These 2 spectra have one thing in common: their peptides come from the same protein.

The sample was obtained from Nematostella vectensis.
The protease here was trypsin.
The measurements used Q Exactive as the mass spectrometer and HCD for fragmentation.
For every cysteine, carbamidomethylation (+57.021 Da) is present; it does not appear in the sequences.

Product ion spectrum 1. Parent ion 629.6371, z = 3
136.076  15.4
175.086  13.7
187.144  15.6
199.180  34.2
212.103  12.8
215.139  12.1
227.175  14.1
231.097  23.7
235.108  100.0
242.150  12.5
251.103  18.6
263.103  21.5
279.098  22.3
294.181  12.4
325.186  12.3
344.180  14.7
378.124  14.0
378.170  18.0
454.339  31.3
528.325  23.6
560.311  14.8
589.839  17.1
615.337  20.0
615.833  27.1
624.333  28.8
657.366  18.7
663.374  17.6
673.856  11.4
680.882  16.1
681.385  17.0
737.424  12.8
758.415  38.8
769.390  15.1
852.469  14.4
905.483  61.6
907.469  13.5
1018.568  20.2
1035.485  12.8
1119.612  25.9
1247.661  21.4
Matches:
- DFDYVLVEHFAQEFK (0.99)
Identified fragments: 136.076 is imm(Y), 235.108 is a2+, 263.103 is b2+, 294.181 is y2+, 378.124 is b3+, 624.333 is y10++, 673.856 is y11++, 769.390 is y6+, 1035.485 is y8+, 1247.661 is y10+

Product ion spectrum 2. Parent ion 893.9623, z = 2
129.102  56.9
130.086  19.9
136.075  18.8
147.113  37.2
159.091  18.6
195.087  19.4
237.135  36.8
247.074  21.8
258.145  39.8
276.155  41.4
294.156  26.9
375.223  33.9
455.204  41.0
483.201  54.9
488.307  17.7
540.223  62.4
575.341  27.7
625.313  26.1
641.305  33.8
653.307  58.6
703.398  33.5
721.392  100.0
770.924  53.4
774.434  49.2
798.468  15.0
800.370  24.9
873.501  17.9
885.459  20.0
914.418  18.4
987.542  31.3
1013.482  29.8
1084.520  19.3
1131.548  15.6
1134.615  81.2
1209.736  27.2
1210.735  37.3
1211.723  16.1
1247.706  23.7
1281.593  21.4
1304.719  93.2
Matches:
- MDVHGIFNVAGASLVEK (0.99)
Identified fragments: 129.102 is y1-H2O+, 130.086 is y1-NH3+, 147.113 is y1+, 195.087 is internal HG, 237.135 is internal VH, 247.074 is b2+, 258.145 is y2-H2O+, 276.155 is y2+, 294.156 is internal VHG, 375.223 is y3+, 455.204 is a4+, 483.201 is b4+, 488.307 is y4+, 540.223 is b5+, 575.341 is y5+, 625.313 is a6+, 641.305 is b13-H2O++, 653.307 is b6+, 703.398 is y7+, 721.392 is y14++, 770.924 is y15++, 774.434 is y8+, 800.370 is b7+, 873.501 is y9+, 914.418 is b8+, 987.542 is y10+, 1013.482 is b9+, 1084.520 is b10+, 1134.615 is y11+, 1247.706 is y12+, 1281.593 is b13-H2O+, 1304.719 is y13+

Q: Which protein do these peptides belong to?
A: Uncharacterized protein (NEMVEDRAFT_v1g233881, A7RFJ9).

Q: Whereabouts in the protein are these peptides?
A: DFDYVLVEHFAQEFK (233-247), MDVHGIFNVAGASLVEK (482-498).

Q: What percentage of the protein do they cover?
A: Coverage: 32 of 843 residues, 4%.